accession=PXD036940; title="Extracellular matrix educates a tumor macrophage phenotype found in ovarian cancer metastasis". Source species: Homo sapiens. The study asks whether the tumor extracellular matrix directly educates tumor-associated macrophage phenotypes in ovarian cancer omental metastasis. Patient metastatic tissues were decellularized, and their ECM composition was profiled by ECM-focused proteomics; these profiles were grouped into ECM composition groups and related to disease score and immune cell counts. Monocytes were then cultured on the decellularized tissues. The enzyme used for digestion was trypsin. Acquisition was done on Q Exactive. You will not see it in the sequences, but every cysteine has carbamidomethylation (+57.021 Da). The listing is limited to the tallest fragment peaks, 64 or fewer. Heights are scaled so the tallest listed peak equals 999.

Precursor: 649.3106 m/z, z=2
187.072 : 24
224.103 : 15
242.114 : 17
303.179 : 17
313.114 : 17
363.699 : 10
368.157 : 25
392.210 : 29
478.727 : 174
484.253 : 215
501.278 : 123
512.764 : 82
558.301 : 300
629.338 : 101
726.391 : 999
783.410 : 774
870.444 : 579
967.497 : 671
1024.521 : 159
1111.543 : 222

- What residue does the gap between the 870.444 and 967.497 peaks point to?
  The two peaks differ by 97.053; this matches proline (P), residue mass 97.053.

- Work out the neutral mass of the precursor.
  1296.607 Da; that is (m/z − 1.00728) times 2.

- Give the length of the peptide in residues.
  15 residues in total.

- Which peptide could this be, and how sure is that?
    GESGPSGPAGPTGAR 0.99

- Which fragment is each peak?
  y(3) 303.18, y(5) 501.28, y(6) 558.30, y(7) 629.34, y(8) 726.39, y(8)++ 363.70, y(9) 783.41, y(9)++ 392.21, y(10) 870.44, y(11) 967.50, y(11)++ 484.25, y(12) 1024.52, y(12)++ 512.76, y(13) 1111.54, b(2) 187.07, b(4)-H2O 313.11, int(SGP-H2O) 224.10, int(SGP) 242.11

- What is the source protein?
  Collagen alpha-1(I) chain (COL1A1, P02452), residues 782 to 796.

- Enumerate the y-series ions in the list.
  y3, y5, y6, y7, y8, y9, y10, y11, y12 and y13.

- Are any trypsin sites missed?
  Missed cleavages: none.

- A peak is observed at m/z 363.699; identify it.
  m/z 363.699 = y(8)++; the last 8 residues (PAGPTGAR), charge 2+.